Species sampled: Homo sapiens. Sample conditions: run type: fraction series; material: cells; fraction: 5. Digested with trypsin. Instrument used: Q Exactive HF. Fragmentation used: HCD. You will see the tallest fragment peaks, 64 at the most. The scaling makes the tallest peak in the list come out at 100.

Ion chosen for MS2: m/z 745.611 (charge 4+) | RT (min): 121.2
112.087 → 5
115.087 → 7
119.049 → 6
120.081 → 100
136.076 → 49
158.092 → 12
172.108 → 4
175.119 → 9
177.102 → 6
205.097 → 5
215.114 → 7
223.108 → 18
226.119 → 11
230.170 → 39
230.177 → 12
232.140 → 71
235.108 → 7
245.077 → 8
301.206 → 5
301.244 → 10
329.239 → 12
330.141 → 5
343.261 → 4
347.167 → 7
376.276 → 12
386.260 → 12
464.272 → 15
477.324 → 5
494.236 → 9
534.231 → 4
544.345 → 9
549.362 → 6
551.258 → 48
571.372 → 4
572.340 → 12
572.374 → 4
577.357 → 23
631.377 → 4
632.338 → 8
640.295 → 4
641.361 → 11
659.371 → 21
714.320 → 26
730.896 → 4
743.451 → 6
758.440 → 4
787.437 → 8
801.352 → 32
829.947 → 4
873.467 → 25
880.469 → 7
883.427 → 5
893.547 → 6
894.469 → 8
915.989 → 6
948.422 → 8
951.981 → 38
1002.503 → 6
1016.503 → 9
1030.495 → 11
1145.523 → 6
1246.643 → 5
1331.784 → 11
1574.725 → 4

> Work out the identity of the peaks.
y1 at 175.119 | y2 at 232.140 | y3 at 347.167 | y4 at 494.236 | y5 at 551.258 | y6 at 714.320 | y7 at 801.352 | y8 at 948.422 | b1 at 329.239 | b2 at 386.260 | b3 at 572.340 | b4 at 659.371 | b5 at 758.440 | b6 at 873.467 | b9²⁺ at 632.338 | b13²⁺ at 829.947 | b14²⁺ at 894.469 | b15²⁺ at 951.981 | b16²⁺ at 1016.503 | y1-NH3 at 158.092 | y2-NH3 at 215.114 | y3-NH3 at 330.141 | y5-NH3 at 534.231 | b4-H2O at 641.361 | b9-NH3 at 1246.643 | a1 at 301.244 | a3 at 544.345 | a4 at 631.377 | internal GF-CO at 177.102 | internal GF at 205.097 | internal PQ at 226.119 | internal FS at 235.108 | internal ED at 245.077 | internal PQLGED at 640.295 | imm R-NH3 at 112.087 | imm F at 120.081 | imm Y at 136.076 | whole tag at 230.170

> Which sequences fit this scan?
* [TMT6plex]-VGWSVDFSRPQLGEDEFSYGFDGR (0.99)

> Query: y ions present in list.
y1, y2, y3, y4, y5, y6, y7 and y8.